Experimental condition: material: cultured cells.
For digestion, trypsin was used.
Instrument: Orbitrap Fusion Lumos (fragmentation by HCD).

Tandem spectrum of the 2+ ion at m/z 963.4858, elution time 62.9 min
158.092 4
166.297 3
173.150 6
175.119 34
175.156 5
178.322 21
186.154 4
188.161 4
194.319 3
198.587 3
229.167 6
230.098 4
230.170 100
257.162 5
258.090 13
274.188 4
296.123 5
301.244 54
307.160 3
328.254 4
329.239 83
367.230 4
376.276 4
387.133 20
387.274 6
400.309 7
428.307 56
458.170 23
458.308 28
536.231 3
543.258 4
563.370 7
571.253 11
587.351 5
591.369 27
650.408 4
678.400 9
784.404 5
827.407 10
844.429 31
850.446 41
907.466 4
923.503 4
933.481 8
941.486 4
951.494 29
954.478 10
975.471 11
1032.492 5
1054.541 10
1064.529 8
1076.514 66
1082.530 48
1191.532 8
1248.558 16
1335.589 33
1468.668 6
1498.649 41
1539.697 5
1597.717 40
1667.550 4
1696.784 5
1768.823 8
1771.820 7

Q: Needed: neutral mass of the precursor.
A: Take the m/z, subtract 1.00728, multiply what remains by 2, and you get 1924.957 Da.

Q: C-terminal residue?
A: R (arginine).

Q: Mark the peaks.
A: 175.119 y1 +R, 274.188 y2 +V, 387.274 y3 +L, 458.308 y4 +A, 587.351 y5 +E, 844.429 y7 +PC(cam), 975.471 y8 +M, 1076.514 y9 +T, 1191.532 y10 +D, 1248.558 y11 +G, 1335.589 y12 +S, 1498.649 y13 +Y, 1597.717 y14 +V, 329.239 b1 +(tmt)-V, 428.307 b2 +V, 591.369 b3 +Y, 678.400 b4 +S, 850.446 b6 +GD, 951.494 b7 +T, 1082.530 b8 +M, 1468.668 b11 +PC(cam)E, 1539.697 b12 +A, 158.092 y1-NH3, 257.162 y2-NH3, 827.407 y7-NH3, 933.481 b7-H2O, 1064.529 b8-H2O, 301.244 a1, 400.309 a2, 563.370 a3, 650.408 a4, 923.503 a7, 1054.541 a8, 954.478 p-H2O^2+, 258.090 internal PC(cam), 387.133 internal PC(cam)E, 458.170 internal PC(cam)EA, 571.253 internal PC(cam)EAL, 230.170 intact tag

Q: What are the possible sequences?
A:
1) (tmt)-VVYSGDTMPC(cam)EALVR: 99%

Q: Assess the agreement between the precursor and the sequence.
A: The theoretical m/z is 963.4868, which gives an error of -1.0 ppm.

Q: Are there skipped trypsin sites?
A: None were missed.